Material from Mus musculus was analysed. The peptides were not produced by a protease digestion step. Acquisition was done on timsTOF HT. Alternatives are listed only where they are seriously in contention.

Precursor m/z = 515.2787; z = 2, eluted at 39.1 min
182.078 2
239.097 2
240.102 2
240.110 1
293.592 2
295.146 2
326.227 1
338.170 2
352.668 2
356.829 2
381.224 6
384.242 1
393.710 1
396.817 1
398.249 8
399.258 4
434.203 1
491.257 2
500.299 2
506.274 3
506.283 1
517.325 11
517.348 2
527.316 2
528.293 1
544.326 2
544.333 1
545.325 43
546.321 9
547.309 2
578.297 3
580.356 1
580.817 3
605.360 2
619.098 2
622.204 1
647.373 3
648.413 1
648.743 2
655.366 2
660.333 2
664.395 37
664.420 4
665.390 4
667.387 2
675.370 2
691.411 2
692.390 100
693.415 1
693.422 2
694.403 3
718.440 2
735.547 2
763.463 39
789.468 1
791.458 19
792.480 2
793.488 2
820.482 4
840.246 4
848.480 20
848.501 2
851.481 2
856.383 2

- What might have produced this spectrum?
  #1 RGLAFFVGY, secure

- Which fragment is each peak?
  182.078,y1
295.146,int. FF
338.170,y3
381.224,b4-NH3
398.249,b4
506.274,precursor-H2O²⁺
517.325,a5
527.316,b5-H2O
528.293,b5-NH3
545.325,b5
664.395,a6
675.370,b6-NH3
692.390,b6
763.463,a7
791.458,b7
820.482,a8
848.480,b8

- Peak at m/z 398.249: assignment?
  m/z 398.249 = b4; the first 4 residues (RGLA), charge 1+.

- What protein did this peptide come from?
  Microsomal glutathione S-transferase 1 (Mgst1, Q91VS7), residues 130 to 138.